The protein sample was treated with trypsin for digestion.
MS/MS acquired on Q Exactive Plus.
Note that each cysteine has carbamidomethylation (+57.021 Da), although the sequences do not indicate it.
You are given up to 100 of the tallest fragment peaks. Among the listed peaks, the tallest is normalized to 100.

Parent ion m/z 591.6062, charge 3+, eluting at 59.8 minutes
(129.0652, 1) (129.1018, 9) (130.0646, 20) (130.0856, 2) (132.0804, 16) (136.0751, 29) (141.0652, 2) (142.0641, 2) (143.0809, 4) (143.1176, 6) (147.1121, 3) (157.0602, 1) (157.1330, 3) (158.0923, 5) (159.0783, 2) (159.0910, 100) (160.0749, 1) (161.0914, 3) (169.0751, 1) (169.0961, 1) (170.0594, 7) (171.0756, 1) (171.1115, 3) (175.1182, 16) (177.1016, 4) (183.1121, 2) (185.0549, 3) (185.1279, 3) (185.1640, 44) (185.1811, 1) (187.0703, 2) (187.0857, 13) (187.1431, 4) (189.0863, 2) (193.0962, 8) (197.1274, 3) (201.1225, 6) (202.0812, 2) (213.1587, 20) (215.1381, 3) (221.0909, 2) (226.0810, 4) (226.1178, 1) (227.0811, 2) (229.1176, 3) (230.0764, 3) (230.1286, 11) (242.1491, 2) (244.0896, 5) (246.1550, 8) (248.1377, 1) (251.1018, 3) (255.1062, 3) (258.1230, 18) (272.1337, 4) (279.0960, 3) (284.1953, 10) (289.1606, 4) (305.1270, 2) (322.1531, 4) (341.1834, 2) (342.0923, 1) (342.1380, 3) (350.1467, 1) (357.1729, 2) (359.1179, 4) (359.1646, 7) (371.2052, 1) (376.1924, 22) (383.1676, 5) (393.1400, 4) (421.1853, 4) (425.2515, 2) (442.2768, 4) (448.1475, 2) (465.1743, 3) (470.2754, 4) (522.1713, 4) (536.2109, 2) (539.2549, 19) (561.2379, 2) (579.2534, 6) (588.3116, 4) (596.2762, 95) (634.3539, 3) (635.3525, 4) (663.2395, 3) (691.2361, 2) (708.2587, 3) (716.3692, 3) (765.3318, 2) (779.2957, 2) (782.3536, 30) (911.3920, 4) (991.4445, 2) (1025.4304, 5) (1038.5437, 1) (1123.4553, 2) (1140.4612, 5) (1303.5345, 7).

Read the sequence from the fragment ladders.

Taking the precursor at m/z 591.6062 with its charge of 3+, we get a neutral mass of 1771.797 Da.

The y-ion series, read from the C-terminus, with a start of 19.018 (water plus a proton):
y1 175.1182: +156.1004 = R
y2 289.1606: +114.0424 = N
y3 376.1924: +87.0318 = S
y4 539.2549: +163.0625 = Y
y5 596.2762: +57.0213 = G
y6 782.3536: +186.0774 = W
y7 911.3920: +129.0384 = E
y8 1025.4304: +114.0384 = N
y9 1140.4612: +115.0308 = D
y10 1303.5345: +163.0733 = Y
Gap from the last y ion to MH+: 469.27 = a gap, left open

b series from the N-terminal end, starting value H+ (1.007):
b2 213.1587: +212.1514 = a gap that may be L/I + V (this step gives no order)
b3 284.1953: +71.0366 = A
b4 470.2754: +186.0801 = W
b? 991.4445: +521.1691 = a gap, left open

Result: [212.1514 Da]AWYDNEWGYSNR, incomplete where a mass is shown.

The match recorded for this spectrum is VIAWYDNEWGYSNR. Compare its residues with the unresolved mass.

212.1514 = VI (calculated 212.152)
Whole peptide: calculated 1771.795 Da, measured 1771.797.

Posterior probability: 99%
Fragment annotation:
175.12 → y1
289.16 → y2
376.19 → y3
539.25 → y4
596.28 → y5
782.35 → y6
911.39 → y7
1025.43 → y8
1140.46 → y9
1303.53 → y10
213.16 → b2
284.20 → b3
470.28 → b4
991.44 → b8
158.09 → y1-NH3
272.13 → y2-NH3
359.16 → y3-NH3
579.25 → y5-NH3
765.33 → y6-NH3
383.17 → y6-NH3++
185.16 → a2
442.28 → a4
157.13 → int. IA-CO
185.13 → int. IA
193.10 → int. GY-CO
202.08 → int. SN
221.09 → int. GY
226.08 → int. NE-H2O
230.08 → int. DN
230.13 → int. AW-CO
244.09 → int. NE
251.10 → int. YS
258.12 → int. AW
279.10 → int. YD
322.15 → int. WY-CO
350.15 → int. WY
359.12 → int. DNE
371.21 → int. IAW
393.14 → int. YDN
421.19 → int. AWY
465.17 → int. WYD
536.21 → int. AWYD
136.08 → imm Y
159.09 → imm W